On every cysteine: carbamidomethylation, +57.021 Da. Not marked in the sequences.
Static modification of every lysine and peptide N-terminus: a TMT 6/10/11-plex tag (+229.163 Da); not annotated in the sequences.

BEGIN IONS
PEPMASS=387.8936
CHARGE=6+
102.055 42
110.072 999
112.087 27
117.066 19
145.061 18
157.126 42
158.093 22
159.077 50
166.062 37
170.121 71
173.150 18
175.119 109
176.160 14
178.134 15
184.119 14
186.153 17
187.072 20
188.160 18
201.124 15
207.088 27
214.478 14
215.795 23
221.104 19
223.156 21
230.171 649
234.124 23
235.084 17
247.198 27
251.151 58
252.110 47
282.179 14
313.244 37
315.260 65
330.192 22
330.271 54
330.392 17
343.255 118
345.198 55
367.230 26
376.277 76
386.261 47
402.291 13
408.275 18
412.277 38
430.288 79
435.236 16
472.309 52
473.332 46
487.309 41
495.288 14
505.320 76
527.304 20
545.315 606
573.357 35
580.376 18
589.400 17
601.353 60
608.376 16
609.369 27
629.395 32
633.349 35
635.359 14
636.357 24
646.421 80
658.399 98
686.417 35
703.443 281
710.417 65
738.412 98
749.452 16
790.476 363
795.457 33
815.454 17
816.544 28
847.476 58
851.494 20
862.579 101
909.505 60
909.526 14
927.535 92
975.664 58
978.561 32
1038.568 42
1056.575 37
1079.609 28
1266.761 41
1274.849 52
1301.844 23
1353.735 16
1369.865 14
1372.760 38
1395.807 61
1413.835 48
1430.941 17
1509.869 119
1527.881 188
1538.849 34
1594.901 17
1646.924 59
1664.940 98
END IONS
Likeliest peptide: LSDLHNKEHSGGGKR
P(correct): 99%
Precursor error: +0.3 ppm
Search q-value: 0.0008
Species: Homo sapiens
Observed mass: 2321.318 Da
Order not shown by the fragments: G13-K14
Explained peaks: H immonium 110.07, intact tag 230.17, b3 545.32, y6 790.48, y5 703.44, y10 1527.88, y10-H2O 1509.87, b1 343.26, y1 175.12, y11 1664.94, internal-HNKE 738.41, b4 658.40, y7 927.54, y4 646.42, b2 430.29, a1 315.26, b8 1395.81, internal-NKE 601.35, b6 909.51, y11-H2O 1646.92, internal-LH 251.15, internal-NK 472.31, y9 1413.84, internal-HN 252.11, y8-H2O 1038.57, E immonium 102.06, internal-KE 487.31, b7 1266.76, b2-H2O 412.28, y8 1056.58, y5-NH3 686.42, b5 795.46, y4-NH3 629.40, internal-HNK 609.37, R-NH3 immonium 112.09, y1-NH3 158.09, internal-LH-CO 223.16, b3-H2O 527.30, internal-SG-CO 117.07, internal-SG 145.06, y3 589.40, y7-H2O 909.53, a2 402.29

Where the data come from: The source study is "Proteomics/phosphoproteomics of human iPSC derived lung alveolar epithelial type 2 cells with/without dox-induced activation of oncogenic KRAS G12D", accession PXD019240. The biological material was derived from Homo sapiens. Sample details: strain: iPSC line with NKX2-1 GFP and SFTPC tdTomato reporters; material: iPSC-derived alveolar epithelial type 2 cells; genotype: doxycycline-inducible KRAS G12D in AAVS1; extract: whole proteome; tmt mix: doxycycline vs vehicle. The peptides result from digestion with trypsin. Instrument = Q Exactive HF-X. Multiply charged fragments may be listed at their singly charged m/z, since the data were charge-deconvoluted.